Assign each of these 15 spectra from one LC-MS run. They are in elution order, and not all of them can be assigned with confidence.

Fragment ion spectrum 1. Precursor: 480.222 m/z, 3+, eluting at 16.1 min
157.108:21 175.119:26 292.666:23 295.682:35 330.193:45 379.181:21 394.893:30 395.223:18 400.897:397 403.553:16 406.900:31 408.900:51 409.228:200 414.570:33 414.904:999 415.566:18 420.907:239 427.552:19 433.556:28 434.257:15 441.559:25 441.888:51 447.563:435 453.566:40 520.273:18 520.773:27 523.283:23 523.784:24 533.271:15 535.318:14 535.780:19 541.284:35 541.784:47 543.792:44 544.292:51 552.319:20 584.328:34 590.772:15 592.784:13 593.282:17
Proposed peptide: [+304.2071]-ERS[+79.9663]PSRS[+79.9663]R [0.60]; or [+304.2071]-ERS[+79.9663]PS[+79.9663]RSR [0.35]
Same sequence; the site is what is uncertain.
Taxon: Homo sapiens
Assigned peaks, assuming the first: y1 (175.119) | b1 (434.257) | b2^2+ (295.682) | b3^2+ (379.181) | y1-18 (157.108) | y5-98 (584.328) | y5-98^2+ (292.666) | b3-98^2+ (330.193) | p-98^3+ (447.563)

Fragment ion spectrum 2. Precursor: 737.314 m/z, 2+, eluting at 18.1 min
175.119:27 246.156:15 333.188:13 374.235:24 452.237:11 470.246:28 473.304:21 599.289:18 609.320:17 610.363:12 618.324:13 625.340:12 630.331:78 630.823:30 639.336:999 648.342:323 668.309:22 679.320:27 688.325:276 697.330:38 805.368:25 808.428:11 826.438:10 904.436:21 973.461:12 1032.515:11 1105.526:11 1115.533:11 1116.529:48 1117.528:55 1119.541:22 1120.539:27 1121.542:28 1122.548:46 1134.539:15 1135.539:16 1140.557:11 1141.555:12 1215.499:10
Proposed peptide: [+304.2071]-S[+79.9663]VHS[+79.9663]EHSAR [0.98]
Monoisotopic mass: 1472.6135 Da | Taxon: Homo sapiens
Assigned peaks: y1 (175.119) | y2 (246.156) | y3 (333.188) | y4 (470.246) | y5 (599.289) | y4-18 (452.237) | y6-98 (668.309) | y7-98 (805.368) | y8-98 (904.436) | b2-98 (473.304) | b3-98 (610.363) | p-98^2+ (688.325)

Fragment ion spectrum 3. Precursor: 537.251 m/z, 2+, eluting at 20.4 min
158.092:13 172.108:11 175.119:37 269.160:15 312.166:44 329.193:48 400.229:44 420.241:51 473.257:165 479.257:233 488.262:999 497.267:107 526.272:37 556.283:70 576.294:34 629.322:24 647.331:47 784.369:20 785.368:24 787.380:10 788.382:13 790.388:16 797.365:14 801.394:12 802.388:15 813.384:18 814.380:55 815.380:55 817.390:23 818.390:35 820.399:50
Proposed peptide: [+304.2071]-DSS[+79.9663]APGR [0.65]; or [+304.2071]-DS[+79.9663]SAPGR [0.35]
Same sequence; the site is what is uncertain.
Taxon: Homo sapiens
Assigned peaks, assuming the first: y1 (175.119) | y3 (329.193) | y4 (400.229) | b1 (420.241) | y1-17 (158.092) | y3-17 (312.166) | y6-98 (556.283) | b3-98 (576.294) | b4-98 (647.331) | b6-98 (801.394) | p-98^2+ (488.262)

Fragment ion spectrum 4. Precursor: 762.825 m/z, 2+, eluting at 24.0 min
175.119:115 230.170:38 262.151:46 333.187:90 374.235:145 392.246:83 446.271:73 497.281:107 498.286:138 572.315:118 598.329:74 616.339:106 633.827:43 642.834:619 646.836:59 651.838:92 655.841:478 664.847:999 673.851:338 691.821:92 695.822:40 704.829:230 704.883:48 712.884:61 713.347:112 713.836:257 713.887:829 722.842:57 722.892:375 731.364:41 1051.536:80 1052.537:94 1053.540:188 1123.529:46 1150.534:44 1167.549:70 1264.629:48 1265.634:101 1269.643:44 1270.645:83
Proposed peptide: [+304.2071]-SHS[+79.9663]DTS[+79.9663]IASR [0.50]; or [+304.2071]-SHS[+79.9663]DT[+79.9663]SIASR [0.25]; or [+304.2071]-S[+79.9663]HSDTS[+79.9663]IASR [0.05]
Same sequence; the site is what is uncertain.
Taxon: Homo sapiens
Assigned peaks, assuming the first: y1 (175.119) | y2 (262.151) | y3 (333.187) | y4 (446.271) | b1 (392.246) | y6-98 (616.339) | y7-98 (731.364) | b3-98 (598.329) | b4-98 (713.347) | p-98^2+ (713.836)

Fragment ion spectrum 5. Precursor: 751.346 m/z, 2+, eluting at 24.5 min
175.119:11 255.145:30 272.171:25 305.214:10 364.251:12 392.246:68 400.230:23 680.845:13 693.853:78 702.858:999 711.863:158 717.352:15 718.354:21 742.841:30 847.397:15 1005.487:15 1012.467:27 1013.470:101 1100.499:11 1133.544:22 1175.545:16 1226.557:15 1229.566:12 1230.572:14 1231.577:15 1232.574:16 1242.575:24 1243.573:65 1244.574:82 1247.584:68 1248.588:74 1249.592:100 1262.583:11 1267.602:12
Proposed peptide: [+304.2071]-SPS[+79.9663]ETSEQPR [0.75]; or [+304.2071]-S[+79.9663]PSETSEQPR [0.05]
Same sequence; the site is what is uncertain.
Taxon: Homo sapiens
Assigned peaks, assuming the first: y1 (175.119) | y2 (272.171) | y3 (400.230) | y6 (717.352) | b1 (392.246) | y2-17 (255.145) | y9-98 (1012.467) | a1 (364.251) | tag ion (305.214)

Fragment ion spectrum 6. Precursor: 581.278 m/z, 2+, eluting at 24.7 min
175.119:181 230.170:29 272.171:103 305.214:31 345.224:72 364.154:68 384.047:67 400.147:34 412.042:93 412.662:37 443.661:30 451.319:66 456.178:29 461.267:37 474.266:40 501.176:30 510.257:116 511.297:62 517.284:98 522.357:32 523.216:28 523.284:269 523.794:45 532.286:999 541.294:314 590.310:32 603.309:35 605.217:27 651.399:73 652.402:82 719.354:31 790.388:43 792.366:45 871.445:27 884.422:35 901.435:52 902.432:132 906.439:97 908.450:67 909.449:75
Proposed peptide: [+304.2071]-S[+79.9663]SEEAVR [0.60]; or [+304.2071]-SS[+79.9663]EEAVR [0.40]
Same sequence; the site is what is uncertain.
Taxon: Homo sapiens
Assigned peaks, assuming the first: y1 (175.119) | y3 (345.224) | y4 (474.266) | y5 (603.309) | b2-98 (461.267) | b3-98 (590.310) | b4-98 (719.354) | b5-98 (790.388) | p-98^2+ (532.286) | tag ion (305.214)

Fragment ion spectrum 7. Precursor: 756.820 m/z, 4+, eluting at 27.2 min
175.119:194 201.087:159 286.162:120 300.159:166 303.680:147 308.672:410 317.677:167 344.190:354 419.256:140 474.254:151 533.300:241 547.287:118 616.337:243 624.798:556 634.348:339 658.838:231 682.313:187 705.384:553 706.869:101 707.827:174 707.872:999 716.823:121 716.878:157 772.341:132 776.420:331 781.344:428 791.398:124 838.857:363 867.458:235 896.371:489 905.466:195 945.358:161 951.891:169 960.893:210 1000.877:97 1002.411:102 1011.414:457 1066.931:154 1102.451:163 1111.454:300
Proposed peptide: [+304.2071]-NNTAAETEDDES[+79.9663]DGEDRGGGTSGSLR [0.99]
Monoisotopic mass: 3023.2550 Da | Taxon: Homo sapiens
Assigned peaks: y1 (175.119) | y9 (791.398) | y10^2+ (474.254) | y13^2+ (624.798) | y14^2+ (682.313) | y18^2+ (945.358) | b1 (419.256) | b2 (533.300) | b3 (634.348) | b4 (705.384) | b5 (776.420) | b6 (905.466) | y15-98^2+ (716.823) | y16-98^2+ (781.344) | y17-98^2+ (838.857) | y18-98^2+ (896.371) | y19-98^2+ (960.893) | y19-18^2+ (1000.877) | y20-98^2+ (1011.414) | y22-98^2+ (1111.454) | b3-18 (616.337) | AE internal (201.087)

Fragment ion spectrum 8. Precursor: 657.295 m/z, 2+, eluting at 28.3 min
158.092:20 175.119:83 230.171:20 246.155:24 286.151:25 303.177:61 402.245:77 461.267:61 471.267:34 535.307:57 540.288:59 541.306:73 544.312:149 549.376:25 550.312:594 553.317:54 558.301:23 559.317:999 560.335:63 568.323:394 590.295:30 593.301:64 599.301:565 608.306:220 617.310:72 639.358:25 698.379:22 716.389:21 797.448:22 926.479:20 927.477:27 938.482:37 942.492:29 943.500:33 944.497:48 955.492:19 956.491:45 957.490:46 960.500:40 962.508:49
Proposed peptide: [+304.2071]-S[+79.9663]SVSS[+79.9663]VGAR [0.40]; or [+304.2071]-SS[+79.9663]VSS[+79.9663]VGAR [0.35]; or [+304.2071]-S[+79.9663]SVS[+79.9663]SVGAR [0.10]; or [+304.2071]-SS[+79.9663]VS[+79.9663]SVGAR [0.10]
Same sequence; the site is what is uncertain.
Assigned peaks, assuming the first: y1 (175.119) | y2 (246.155) | y3 (303.177) | y4 (402.245) | y1-17 (158.092) | y3-17 (286.151) | y5-98 (471.267) | y6-98 (558.301) | b2-98 (461.267) | b3-98 (560.335) | p-98^2+ (608.306)

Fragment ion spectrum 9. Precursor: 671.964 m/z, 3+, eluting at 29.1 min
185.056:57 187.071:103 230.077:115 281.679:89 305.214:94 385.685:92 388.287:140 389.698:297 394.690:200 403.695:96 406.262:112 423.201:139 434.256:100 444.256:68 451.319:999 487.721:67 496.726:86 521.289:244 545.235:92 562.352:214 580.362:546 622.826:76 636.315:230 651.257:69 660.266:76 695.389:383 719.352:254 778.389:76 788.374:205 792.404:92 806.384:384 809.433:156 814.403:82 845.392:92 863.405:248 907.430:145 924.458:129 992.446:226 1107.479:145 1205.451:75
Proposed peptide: [+304.2071]-TDDT[+79.9663]SGEDNDEK[+304.2071] [0.60]; or [+304.2071]-TDDTS[+79.9663]GEDNDEK[+304.2071] [0.35]
Same sequence; the site is what is uncertain.
Taxon: Homo sapiens
Assigned peaks, assuming the first: y1 (451.319) | y2 (580.362) | y3 (695.389) | y4 (809.433) | y5 (924.458) | b1 (406.262) | b2 (521.289) | b3 (636.315) | b8 (1205.451) | y2-18 (562.352) | y2-18^2+ (281.679) | y4-17 (792.404) | y5-17 (907.430) | b4-98 (719.352) | b5-98 (806.384) | b6-98 (863.405) | b7-98 (992.446) | b8-98 (1107.479) | GE internal (187.071) | DN internal (230.077) | tag ion (305.214)

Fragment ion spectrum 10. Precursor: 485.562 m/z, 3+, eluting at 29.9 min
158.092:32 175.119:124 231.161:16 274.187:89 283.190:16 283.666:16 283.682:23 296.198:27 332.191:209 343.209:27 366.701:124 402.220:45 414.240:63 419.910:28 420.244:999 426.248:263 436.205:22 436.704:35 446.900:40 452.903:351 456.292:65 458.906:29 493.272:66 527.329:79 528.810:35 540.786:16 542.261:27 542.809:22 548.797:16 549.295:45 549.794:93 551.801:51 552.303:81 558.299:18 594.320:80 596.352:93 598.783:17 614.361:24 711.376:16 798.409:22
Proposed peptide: [+304.2071]-RSDS[+79.9663]AIS[+79.9663]VR [0.80]; or [+304.2071]-RS[+79.9663]DSAIS[+79.9663]VR [0.20]
Same sequence; the site is what is uncertain.
Taxon: Homo sapiens
Assigned peaks, assuming the first: y1 (175.119) | y2 (274.187) | b1^2+ (231.161) | b3^2+ (332.191) | y1-17 (158.092) | y3-98 (343.209) | y4-98 (456.292) | y5-98 (527.329) | b4-98^2+ (366.701) | b5-98^2+ (402.220) | b7-98^2+ (542.261) | p-98^3+ (452.903)

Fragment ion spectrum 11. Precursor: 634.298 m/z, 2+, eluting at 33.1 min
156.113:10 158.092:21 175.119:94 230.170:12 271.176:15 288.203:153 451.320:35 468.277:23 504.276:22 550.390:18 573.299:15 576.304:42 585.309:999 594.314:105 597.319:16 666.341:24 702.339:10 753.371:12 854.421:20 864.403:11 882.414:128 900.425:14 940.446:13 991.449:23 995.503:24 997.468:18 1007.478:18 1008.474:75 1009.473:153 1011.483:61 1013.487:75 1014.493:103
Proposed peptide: [+304.2071]-YES[+79.9663]SEIR [0.98]
Monoisotopic mass: 1266.5818 Da | Taxon: Homo sapiens
Assigned peaks: y1 (175.119) | y2 (288.203) | y4 (504.276) | b1 (468.277) | b2 (597.319) | y1-17 (158.092) | y2-17 (271.176) | y5-98 (573.299) | y6-98 (702.339) | b3-98 (666.341) | b4-98 (753.371) | b5-98 (882.414) | b6-98 (995.503) | p-98^2+ (585.309)

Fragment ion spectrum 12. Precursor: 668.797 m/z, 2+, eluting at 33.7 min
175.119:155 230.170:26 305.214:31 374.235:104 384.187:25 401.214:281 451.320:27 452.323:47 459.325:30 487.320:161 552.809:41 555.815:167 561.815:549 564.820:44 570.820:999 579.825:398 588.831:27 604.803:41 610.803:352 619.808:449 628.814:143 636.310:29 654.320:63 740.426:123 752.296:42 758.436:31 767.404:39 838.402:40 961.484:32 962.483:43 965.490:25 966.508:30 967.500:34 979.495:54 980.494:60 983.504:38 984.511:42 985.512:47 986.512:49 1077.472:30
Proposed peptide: [+304.2071]-S[+79.9663]LPSS[+79.9663]PER [0.85]; or [+304.2071]-S[+79.9663]LPS[+79.9663]SPER [0.10]
Same sequence; the site is what is uncertain.
Monoisotopic mass: 1335.5798 Da | Taxon: Homo sapiens
Assigned peaks, assuming the first: y1 (175.119) | y3 (401.214) | y6 (752.296) | y3-17 (384.187) | y6-98 (654.320) | y7-98 (767.404) | b2-98 (487.320) | b5-98 (838.402) | p-98^2+ (619.808) | tag ion (305.214)

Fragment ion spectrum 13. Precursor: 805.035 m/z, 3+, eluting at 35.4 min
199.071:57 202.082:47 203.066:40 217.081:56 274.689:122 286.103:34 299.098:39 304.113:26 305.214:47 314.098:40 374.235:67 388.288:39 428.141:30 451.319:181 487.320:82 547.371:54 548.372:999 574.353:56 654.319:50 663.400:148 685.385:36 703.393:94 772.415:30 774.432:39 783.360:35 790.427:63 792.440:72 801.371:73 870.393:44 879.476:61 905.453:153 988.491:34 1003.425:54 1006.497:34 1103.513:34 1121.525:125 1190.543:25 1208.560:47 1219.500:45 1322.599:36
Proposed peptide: [+304.2071]-S[+79.9663]LSESDTDSNNSEDPK[+304.2071] [0.98]
Monoisotopic mass: 2412.0827 Da | Taxon: Homo sapiens
Assigned peaks: y1 (451.319) | y2 (548.372) | y2^2+ (274.689) | y3 (663.400) | y4 (792.440) | y5 (879.476) | b4 (801.371) | b6 (1003.425) | b8 (1219.500) | y4-18 (774.432) | b2-98 (487.320) | b3-98 (574.353) | b3-18 (654.319) | b4-98 (703.393) | b4-18 (783.360) | b5-98 (790.427) | b5-18 (870.393) | b6-98 (905.453) | b7-98 (1006.497) | b8-98 (1121.525) | b9-98 (1208.560) | b10-98 (1322.599) | SE-18 internal (199.071) | SN internal (202.082) | SD internal (203.066) | SE internal (217.081) | SES-18 internal (286.103) | SES internal (304.113) | tag ion (305.214)

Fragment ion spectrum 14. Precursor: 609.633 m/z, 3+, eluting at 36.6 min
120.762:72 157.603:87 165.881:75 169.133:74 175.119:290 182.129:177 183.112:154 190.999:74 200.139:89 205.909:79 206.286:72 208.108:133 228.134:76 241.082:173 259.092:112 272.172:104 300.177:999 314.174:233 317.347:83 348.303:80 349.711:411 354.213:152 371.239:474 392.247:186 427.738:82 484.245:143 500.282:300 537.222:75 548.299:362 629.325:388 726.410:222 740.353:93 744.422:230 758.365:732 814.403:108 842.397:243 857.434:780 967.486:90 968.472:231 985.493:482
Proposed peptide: [+304.2071]-SSS[+79.9663]PVQVEEEPVR [0.75]; or [+304.2071]-SS[+79.9663]SPVQVEEEPVR [0.20]
Same sequence; the site is what is uncertain.
Taxon: Homo sapiens
Assigned peaks, assuming the first: y1 (175.119) | y3 (371.239) | y4 (500.282) | y5 (629.325) | y6 (758.365) | y7 (857.434) | y8 (985.493) | b1 (392.247) | b5 (842.397) | y3-17 (354.213) | y6-18 (740.353) | y8-18 (967.486) | y8-17 (968.472) | y8-18^2+ (484.245) | b3-98 (548.299) | b5-98 (744.422) | a5 (814.403) | VQ-28 internal (200.139) | VQ internal (228.134) | EE-18 internal (241.082) | EE internal (259.092)

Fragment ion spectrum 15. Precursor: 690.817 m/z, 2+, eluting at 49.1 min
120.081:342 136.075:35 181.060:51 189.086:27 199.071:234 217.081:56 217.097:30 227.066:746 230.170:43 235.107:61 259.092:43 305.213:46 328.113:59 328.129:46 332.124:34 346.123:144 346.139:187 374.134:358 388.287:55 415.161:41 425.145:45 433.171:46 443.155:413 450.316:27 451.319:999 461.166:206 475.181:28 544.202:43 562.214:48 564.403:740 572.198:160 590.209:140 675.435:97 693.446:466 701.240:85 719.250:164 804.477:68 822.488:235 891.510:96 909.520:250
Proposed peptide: [+42.0106]-S[+79.9663]DFSEELK[+304.2071] [0.99]
Monoisotopic mass: 1379.6182 Da | Taxon: Homo sapiens
Assigned peaks: y1 (451.319) | y2 (564.403) | y3 (693.446) | y4 (822.488) | y5 (909.520) | y3-18 (675.435) | y4-18 (804.477) | y5-18 (891.510) | b2-98 (227.066) | b3-98 (374.134) | b4-98 (461.166) | b5-98 (590.209) | b6-98 (719.250) | SE-28 internal (189.086) | SE-18 internal (199.071) | SE internal (217.081) | FS-18 internal (217.097) | FS internal (235.107) | EE internal (259.092) | SEE-18 internal (328.113) | SEE internal (346.123) | Imm-F (120.081) | tag ion (305.213)

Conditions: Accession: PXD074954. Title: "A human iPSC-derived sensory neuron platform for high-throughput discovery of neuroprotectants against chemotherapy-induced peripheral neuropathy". Organism: Homo sapiens. Proteins were proteolysed with trypsin. Mass spectrometer: Orbitrap Ascend. Fragmentation method: HCD.